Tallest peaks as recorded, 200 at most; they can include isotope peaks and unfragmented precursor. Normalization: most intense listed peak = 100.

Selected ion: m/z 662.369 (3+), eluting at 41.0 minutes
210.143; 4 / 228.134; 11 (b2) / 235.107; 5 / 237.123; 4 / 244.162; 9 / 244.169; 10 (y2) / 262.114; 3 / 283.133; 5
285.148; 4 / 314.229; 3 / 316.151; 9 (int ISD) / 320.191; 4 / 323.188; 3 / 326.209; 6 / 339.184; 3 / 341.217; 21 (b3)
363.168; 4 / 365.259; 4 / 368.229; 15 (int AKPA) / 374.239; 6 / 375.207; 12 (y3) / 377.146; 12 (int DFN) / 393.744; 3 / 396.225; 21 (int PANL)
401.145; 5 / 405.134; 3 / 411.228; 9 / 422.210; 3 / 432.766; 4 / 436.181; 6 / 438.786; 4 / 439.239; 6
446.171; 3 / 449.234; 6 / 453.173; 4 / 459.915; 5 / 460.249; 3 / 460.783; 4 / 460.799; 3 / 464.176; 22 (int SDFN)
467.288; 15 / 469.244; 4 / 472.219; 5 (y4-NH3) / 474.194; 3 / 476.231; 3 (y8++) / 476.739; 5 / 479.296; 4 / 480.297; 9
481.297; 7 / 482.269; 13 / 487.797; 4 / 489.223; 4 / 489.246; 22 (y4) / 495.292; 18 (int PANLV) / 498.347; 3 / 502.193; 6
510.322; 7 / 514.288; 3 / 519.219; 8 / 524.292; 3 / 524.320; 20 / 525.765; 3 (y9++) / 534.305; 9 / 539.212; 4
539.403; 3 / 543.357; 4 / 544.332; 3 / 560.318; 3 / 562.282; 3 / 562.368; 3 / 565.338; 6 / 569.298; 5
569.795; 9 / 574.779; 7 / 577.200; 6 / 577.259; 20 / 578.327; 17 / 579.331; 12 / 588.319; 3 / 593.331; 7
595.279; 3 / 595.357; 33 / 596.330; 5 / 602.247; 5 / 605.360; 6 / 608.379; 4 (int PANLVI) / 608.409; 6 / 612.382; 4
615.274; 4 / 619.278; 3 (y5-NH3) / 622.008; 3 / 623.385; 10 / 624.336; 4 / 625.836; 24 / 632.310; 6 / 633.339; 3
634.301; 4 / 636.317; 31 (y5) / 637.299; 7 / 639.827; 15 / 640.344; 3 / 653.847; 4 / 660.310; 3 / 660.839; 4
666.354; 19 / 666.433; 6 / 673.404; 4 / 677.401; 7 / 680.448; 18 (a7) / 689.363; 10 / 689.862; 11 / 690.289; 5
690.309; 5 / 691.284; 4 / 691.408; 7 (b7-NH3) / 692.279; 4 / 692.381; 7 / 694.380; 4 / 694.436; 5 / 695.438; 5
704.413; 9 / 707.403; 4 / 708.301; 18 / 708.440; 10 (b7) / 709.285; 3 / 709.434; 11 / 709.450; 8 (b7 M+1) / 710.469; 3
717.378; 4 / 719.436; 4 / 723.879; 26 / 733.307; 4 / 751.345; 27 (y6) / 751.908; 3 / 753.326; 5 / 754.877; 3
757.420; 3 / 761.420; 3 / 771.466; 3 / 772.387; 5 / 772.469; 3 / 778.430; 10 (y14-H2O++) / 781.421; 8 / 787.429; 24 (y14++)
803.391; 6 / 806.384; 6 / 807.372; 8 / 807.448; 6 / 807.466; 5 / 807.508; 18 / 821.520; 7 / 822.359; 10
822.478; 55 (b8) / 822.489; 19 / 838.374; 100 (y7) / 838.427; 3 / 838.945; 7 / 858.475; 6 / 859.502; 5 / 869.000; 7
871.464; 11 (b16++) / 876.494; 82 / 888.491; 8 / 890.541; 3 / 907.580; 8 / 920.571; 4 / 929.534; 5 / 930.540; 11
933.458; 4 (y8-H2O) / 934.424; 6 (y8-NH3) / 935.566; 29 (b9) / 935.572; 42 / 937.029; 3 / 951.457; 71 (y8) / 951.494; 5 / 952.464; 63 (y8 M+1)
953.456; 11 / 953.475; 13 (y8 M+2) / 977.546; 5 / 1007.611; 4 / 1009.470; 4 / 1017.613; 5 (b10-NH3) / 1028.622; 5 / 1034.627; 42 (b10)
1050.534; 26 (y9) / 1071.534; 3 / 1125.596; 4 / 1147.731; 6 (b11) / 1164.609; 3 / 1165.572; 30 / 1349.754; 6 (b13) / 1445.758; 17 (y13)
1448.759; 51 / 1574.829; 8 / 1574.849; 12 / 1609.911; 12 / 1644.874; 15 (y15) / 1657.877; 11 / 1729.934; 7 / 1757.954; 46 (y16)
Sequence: NLLAKPANLVISDFNMPK, probability 0.99
Modified residues: none
Monoisotopic mass: 1984.0816 Da
Matched intensity: 41%
Bonds covered: 14 of 17
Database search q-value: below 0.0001
Protein: Chemotaxis receiver domain protein cheYII (CCNA_00446, A0A0H3C4P3)
Protein positions: 46-63
Taxon: Caulobacter vibrioides
Stretches of unproven order: N1-L2, P6-A7, P17-K18
Another precursor seems to contribute: FTTGAVGHALVASVAQVNLK (3+), giving y3 374.239, y7 771.466, y9 929.534, b12 1125.596

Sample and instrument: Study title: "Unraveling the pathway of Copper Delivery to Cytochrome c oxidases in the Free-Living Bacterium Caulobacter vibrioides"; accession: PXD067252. The sample was taken from Caulobacter vibrioides NA1000. Proteins were digested with trypsin. Instrument = timsTOF Pro.